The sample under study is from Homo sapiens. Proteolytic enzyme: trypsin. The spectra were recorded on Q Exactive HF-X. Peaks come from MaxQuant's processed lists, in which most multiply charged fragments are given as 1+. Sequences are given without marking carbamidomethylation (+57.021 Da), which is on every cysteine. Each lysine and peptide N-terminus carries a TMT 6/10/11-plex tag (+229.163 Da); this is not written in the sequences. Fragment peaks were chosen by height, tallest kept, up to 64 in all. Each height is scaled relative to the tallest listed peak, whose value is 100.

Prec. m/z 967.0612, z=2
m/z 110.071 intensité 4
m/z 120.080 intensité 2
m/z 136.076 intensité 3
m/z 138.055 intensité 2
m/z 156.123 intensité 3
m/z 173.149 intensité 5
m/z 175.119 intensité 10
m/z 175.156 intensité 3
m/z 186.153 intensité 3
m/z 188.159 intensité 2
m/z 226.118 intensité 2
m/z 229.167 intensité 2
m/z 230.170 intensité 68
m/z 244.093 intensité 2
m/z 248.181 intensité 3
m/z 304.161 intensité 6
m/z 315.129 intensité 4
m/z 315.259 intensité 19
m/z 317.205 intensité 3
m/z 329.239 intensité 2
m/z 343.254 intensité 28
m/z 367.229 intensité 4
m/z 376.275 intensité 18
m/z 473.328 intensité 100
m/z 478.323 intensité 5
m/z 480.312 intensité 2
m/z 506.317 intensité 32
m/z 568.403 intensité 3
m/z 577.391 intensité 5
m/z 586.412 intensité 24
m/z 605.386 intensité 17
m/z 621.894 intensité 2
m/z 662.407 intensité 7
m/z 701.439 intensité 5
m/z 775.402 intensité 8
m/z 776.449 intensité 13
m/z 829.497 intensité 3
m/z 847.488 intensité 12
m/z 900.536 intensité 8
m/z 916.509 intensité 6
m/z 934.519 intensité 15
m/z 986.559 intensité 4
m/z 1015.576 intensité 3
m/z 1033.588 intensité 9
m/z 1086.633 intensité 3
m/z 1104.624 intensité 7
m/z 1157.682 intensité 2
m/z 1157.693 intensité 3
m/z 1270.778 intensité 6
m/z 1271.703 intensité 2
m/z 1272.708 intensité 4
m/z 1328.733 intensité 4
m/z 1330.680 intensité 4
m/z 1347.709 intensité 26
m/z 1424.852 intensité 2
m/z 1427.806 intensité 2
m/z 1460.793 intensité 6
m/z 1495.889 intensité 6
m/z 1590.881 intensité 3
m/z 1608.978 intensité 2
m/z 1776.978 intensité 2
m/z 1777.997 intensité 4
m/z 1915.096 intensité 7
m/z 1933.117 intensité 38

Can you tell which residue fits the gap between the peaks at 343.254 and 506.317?
Observed 163.063, residue mass 163.063, matched to tyrosine (Y).

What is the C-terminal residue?
K (lysine).

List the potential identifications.
#1 IYVGNASVAQDIPK 99%

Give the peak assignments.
{"136.076": "imm. Y", "230.170": "intact tag", "244.093": "int QD", "315.129": "int AQD", "315.259": "a1", "343.254": "b1", "376.275": "y1", "473.328": "y2", "478.323": "a2", "506.317": "b2", "568.403": "y3-H2O", "577.391": "a3", "586.412": "y3", "605.386": "b3", "662.407": "b4", "701.439": "y4", "776.449": "b5", "829.497": "y5", "847.488": "b6", "900.536": "y6", "916.509": "b7-H2O", "934.519": "b7", "1015.576": "b8-H2O", "1033.588": "b8", "1086.633": "y8", "1104.624": "b9", "1157.682": "y9", "1271.703": "y10", "1328.733": "y11", "1330.680": "b11-NH3", "1347.709": "b11", "1427.806": "y12", "1460.793": "b12", "1590.881": "y13", "1933.117": "precursor"}